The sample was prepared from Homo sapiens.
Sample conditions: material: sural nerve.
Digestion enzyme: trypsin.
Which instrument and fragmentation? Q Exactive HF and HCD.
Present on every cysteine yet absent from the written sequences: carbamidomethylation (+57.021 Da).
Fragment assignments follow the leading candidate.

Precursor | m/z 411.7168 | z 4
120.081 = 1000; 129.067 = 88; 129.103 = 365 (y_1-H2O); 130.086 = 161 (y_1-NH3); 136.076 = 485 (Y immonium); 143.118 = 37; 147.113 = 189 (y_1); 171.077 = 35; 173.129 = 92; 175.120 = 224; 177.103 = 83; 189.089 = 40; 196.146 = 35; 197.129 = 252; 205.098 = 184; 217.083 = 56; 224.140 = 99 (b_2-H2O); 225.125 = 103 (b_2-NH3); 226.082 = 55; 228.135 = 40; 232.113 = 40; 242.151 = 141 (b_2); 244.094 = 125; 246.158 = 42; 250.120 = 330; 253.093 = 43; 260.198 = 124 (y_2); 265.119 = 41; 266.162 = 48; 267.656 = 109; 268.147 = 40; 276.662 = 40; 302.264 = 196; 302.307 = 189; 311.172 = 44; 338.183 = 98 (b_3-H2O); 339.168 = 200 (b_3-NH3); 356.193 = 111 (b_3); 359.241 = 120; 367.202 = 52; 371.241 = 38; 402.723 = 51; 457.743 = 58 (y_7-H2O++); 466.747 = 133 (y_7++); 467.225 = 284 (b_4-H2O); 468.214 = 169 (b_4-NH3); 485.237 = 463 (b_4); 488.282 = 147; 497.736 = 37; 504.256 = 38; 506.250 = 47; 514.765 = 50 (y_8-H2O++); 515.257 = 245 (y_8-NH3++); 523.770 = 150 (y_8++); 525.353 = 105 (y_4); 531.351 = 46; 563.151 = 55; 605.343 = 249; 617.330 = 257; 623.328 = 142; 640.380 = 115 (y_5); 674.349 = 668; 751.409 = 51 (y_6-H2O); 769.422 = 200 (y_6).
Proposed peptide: QLNEINYEDHKLK
Est. probability: 99%
Theoretical neutral mass: 1642.8315 Da
Precursor error: +4.0 ppm
Bond coverage: 10 of 12
Protein match: Complement factor B (CFB, P00751)